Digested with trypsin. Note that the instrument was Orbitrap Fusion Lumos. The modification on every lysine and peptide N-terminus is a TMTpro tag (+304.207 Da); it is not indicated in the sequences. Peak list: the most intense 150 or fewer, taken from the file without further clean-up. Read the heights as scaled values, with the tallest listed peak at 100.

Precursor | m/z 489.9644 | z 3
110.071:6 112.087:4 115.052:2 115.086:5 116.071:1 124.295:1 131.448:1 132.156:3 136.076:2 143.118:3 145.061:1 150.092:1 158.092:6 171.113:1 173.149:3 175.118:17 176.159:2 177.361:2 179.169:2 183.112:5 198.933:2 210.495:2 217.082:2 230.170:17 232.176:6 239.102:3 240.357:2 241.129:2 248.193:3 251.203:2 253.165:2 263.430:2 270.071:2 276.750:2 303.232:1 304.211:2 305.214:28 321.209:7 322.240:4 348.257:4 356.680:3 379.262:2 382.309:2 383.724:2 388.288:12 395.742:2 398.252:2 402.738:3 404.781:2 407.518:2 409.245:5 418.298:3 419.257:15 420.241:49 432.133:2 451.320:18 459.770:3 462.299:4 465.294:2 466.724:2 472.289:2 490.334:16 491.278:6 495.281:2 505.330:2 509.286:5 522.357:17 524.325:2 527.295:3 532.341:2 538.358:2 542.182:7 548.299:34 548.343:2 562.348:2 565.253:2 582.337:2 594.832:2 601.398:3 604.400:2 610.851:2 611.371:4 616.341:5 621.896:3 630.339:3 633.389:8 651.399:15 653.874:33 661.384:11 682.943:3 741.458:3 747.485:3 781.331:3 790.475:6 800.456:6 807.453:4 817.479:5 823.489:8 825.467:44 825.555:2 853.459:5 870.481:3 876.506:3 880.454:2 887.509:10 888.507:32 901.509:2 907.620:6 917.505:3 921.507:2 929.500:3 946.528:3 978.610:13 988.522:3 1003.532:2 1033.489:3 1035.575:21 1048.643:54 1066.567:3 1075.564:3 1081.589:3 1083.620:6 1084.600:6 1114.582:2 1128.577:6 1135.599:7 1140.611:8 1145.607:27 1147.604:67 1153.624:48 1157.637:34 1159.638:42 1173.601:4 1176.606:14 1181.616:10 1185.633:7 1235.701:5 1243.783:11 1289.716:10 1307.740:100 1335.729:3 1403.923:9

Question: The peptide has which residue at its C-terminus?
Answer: Lysine, written K.

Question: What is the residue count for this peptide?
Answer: Number of residues: 8.

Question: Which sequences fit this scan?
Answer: DAGIREAK 99%

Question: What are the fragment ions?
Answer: 112.087 R-NH3 immonium; 253.165 y2-NH3(2+); 305.214 intact tag; 395.742 y4-NH3(2+); 398.252 internal AGIR; 409.245 b5(2+); 420.241 b1; 451.320 y1; 505.330 y2-NH3; 509.286 b7(2+); 522.357 y2; 548.299 b3; 633.389 y3-H2O; 651.399 y3; 661.384 b4; 790.475 y4-NH3; 800.456 b5-NH3; 817.479 b5; 929.500 b6-NH3; 946.528 b6; 1048.643 y7

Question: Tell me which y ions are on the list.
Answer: y1, y2, y3 and y7.